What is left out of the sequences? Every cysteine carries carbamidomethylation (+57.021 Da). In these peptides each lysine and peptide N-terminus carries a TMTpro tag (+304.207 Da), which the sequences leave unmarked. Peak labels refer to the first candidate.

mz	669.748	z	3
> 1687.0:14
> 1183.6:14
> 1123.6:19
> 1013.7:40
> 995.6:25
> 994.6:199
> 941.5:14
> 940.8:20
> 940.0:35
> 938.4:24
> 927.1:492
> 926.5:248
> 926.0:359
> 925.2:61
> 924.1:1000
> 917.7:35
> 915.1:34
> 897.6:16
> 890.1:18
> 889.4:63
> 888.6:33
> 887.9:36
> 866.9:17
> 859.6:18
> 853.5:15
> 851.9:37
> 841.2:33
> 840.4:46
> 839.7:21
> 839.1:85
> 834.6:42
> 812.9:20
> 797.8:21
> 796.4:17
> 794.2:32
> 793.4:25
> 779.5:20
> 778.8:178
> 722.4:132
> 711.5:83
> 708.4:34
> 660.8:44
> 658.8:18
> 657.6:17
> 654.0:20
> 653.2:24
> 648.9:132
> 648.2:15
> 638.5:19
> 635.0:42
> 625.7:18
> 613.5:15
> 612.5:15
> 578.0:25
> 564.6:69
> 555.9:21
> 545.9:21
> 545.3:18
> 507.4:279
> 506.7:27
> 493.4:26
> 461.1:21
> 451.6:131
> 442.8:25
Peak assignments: 451.6 = y1 +K | 564.6 = y2 +L | 711.5 = y3 +F | 897.6 = y4 +W | 994.6 = y5 +P | 778.8 = y7++ +KE | 442.8 = b2++ +FK | 1013.7 = b3 +E | 507.4 = b3++ | 555.9 = b4++ +P | 648.9 = b5++ +W | 722.4 = b6++ +F
Possible peptides:
1) FKEPWFLK: very high
Modified residues: only the fixed ones
Chemical formula: C81[13C]21H154N14[15N]6O20
Monoisotopic mass: 2006.2175 Da
Order not shown by the fragments: none

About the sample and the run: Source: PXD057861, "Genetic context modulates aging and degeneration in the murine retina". Sampled organism(s): Mus musculus. Conditions of this sample: material: retina; mixed conditions: nine mouse strains at 4, 12 and 18 months, both sexes, plus pooled carrier channel. enzyme=trypsin. Mass spectrometer Orbitrap Eclipse, fragmentation CID. Low-resolution MS/MS; allow 0.5 m/z on fragment masses.